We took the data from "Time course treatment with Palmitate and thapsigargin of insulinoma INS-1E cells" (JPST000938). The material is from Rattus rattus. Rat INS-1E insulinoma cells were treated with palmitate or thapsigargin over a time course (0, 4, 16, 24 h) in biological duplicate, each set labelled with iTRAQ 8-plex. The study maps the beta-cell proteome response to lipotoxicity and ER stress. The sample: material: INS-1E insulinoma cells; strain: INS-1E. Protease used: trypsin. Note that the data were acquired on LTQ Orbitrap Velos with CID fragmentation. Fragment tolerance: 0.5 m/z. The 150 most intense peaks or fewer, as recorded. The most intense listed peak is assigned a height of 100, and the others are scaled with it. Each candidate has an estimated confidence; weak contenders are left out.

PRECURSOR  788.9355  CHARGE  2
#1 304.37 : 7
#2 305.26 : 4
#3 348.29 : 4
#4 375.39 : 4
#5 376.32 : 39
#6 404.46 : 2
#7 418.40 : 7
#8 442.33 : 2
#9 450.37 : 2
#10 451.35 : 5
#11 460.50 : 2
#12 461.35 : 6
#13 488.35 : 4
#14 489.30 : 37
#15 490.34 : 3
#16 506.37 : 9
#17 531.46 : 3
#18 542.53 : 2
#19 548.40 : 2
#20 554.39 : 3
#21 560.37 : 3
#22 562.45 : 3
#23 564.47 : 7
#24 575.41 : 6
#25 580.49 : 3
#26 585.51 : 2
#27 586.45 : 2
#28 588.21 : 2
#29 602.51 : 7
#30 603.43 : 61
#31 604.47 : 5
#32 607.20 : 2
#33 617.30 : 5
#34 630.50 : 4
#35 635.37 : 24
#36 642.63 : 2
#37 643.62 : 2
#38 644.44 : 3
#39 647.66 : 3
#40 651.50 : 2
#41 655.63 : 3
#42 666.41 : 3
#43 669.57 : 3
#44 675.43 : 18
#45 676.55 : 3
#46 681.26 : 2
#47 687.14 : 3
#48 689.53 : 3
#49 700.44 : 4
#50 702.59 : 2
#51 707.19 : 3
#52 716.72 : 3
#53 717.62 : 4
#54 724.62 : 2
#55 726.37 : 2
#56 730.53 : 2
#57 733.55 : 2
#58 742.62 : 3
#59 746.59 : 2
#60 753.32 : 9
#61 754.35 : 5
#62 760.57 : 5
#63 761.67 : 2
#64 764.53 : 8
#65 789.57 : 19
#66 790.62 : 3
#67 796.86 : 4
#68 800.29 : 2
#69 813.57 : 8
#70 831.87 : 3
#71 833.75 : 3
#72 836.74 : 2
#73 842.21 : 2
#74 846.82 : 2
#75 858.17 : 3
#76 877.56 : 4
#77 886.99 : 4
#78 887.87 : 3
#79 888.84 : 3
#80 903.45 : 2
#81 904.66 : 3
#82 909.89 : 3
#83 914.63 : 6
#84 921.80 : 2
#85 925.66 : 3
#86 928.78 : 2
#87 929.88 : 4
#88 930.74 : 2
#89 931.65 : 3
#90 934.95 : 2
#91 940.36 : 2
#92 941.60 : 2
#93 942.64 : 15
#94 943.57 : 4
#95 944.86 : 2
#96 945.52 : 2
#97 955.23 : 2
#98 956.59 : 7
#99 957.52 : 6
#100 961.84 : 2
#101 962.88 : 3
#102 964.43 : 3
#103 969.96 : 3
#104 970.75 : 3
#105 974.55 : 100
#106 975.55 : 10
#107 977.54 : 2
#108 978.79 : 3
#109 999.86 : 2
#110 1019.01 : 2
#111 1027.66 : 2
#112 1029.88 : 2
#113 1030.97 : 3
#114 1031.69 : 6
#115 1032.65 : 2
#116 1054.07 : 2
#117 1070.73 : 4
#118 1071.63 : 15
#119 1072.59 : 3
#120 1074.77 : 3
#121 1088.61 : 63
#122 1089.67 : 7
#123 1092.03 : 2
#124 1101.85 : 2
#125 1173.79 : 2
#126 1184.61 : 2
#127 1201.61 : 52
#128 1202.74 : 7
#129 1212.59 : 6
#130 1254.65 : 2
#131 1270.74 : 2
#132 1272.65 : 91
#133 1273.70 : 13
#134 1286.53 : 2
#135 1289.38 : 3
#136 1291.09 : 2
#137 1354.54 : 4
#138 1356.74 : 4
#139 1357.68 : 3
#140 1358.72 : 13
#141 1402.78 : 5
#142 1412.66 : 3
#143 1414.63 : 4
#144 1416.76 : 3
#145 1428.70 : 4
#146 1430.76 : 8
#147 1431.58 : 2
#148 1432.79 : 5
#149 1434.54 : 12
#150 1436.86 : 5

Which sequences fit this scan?
- [iTRAQ8plex]-ALNPLEEW[Dioxidation]LR, probability 90%

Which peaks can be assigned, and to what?
974.55 = y7, 1272.65 = b8-NH3, 1088.61 = y8, 603.43 = b3, 1201.61 = y9, 376.32 = b1, 489.30 = b2, 635.37 = y4, 1071.63 = b7, 942.64 = b6, 1273.70 = b8-NH3 iso1, 975.55 = y7 iso1, 506.37 = y3, 764.53 = y5, 813.57 = b5, 1089.67 = y8 iso1, 1202.74 = y9 iso1, 461.35 = a2, 575.41 = a3, 1402.78 = b9, 604.47 = b3 iso1, 943.57 = b6 iso1, 877.56 = y6, 348.29 = a1, 700.44 = b4, 1072.59 = b7 iso1, 490.34 = b2 iso1, 586.45 = b3-NH3

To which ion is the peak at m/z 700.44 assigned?
The peak at m/z 700.44 comes from b4, that is, the first 4 residues (ALNP), charge 1+.

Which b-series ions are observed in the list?
b1, b2, b3, b4, b5, b6, b7 and b9.

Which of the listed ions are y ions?
y3, y4, y5, y6, y7, y8 and y9.